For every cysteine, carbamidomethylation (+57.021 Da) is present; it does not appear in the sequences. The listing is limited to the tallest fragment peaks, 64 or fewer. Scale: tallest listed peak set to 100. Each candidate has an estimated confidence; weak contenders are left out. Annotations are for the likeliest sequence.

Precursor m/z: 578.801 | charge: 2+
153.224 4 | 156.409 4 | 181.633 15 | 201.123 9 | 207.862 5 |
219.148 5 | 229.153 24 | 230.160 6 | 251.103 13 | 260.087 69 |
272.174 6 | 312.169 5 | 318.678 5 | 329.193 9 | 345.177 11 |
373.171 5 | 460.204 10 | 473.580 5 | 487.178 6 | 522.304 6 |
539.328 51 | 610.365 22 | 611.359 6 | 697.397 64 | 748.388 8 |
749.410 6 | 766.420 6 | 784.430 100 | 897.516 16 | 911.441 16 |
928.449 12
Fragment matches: 201.123 [internal LS], 260.087 [b3], 272.174 [y2], 312.169 [y3-NH3], 329.193 [y3], 345.177 [a4], 373.171 [b4], 460.204 [b5], 522.304 [y5-NH3], 539.328 [y5], 610.365 [y6], 697.397 [y7], 766.420 [y8-H2O], 784.430 [y8], 897.516 [y9]
Possible peptides:
1) SGDLSSAPIGPR 99%
Formula: C48H81N15O18
Theoretical neutral mass: 1155.5884 Da
Explained intensity: 73%
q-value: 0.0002
Source protein: Leucine aminopeptidase 2 (LAP2, Q10740)
Residues: 250-261
Taxon: Saccharomyces cerevisiae
Measured neutral mass: 1155.587 Da
Peptide ends: one end was not made by the enzyme
Order not shown by the fragments: S1-D3, P8-I9, P11-R12

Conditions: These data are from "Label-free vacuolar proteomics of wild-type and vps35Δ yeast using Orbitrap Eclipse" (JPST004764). Sample species: Saccharomyces cerevisiae. Sample conditions: strain: BY4741; material: isolated vacuoles; genotype: wild type; time: stationary phase. Proteins were proteolysed with trypsin. Mass spectrometer Orbitrap Eclipse, fragmentation HCD.